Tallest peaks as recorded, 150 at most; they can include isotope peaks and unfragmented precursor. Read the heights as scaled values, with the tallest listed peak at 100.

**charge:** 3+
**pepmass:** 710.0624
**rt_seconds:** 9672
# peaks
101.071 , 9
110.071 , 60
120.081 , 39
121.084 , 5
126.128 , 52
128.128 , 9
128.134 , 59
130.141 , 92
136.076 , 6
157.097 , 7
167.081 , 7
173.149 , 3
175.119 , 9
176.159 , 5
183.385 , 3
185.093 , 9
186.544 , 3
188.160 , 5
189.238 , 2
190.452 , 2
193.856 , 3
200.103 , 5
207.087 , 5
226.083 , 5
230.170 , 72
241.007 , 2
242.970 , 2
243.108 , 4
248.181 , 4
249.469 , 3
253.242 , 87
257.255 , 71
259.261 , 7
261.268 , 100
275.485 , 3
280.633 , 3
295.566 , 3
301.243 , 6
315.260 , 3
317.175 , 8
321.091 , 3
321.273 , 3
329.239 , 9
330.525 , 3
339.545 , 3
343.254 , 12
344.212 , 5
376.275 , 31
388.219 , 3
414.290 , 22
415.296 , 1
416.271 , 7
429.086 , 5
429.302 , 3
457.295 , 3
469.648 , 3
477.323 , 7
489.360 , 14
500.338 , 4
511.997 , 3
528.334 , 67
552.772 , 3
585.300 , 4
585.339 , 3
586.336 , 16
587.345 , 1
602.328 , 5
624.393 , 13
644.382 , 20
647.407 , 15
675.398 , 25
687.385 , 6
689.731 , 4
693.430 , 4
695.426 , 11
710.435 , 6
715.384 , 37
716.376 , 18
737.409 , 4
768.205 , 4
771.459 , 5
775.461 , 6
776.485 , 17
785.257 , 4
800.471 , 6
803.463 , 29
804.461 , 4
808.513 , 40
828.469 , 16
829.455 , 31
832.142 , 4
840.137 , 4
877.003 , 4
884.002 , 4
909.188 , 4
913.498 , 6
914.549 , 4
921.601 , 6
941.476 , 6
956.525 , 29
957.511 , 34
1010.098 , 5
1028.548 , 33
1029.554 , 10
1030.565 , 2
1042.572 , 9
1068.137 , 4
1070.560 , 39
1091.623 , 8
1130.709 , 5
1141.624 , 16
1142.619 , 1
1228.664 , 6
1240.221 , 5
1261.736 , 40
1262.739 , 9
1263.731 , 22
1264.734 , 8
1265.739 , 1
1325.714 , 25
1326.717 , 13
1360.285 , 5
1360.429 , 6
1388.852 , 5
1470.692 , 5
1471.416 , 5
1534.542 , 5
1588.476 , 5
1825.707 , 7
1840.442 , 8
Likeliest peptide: (+229.16)-IANFQPSIAQLNQAVER
ID confidence: 99%
Modified residues: a TMT 6/10/11-plex tag on the N-terminus | Calculated mass: 2127.1639 Da | Precursor mass error: +0.7 ppm | Matched intensity: 41% | Bond coverage: 13 of 16 | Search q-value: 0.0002
Peak labels: {"101.071": "Q immonium", "120.081": "F immonium", "121.084": "F immonium M+1", "126.128": "tag reporter", "128.128": "tag reporter", "128.134": "tag reporter", "130.141": "tag reporter", "175.119": "y1", "230.170": "intact tag", "315.260": "a1", "343.254": "b1", "414.290": "b2", "415.296": "b2 M+1", "500.338": "a3", "528.334": "b3", "585.300": "y5-NH3", "602.328": "y5", "647.407": "a4", "675.398": "b4", "716.376": "y6", "775.461": "a5", "803.463": "b5", "804.461": "b5 M+1", "829.455": "y7", "957.511": "y8", "1028.548": "y9", "1029.554": "y9 M+1", "1030.565": "y9 M+2", "1141.624": "y10", "1142.619": "y10 M+1", "1228.664": "y11", "1325.714": "y12", "1326.717": "y12 M+1"}

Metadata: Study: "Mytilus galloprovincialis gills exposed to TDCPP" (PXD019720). The sample was taken from Mytilus galloprovincialis. Sample conditions: run type: fraction series; material: gills; mixed conditions: control, solvent control (acetone) and TDCPP 10 µg/L at 7 and 28 days; extract: high pH reversed-phase peptide fraction; fraction: fraction 7. Digestion protease: trypsin. Instrument | LTQ Orbitrap Elite.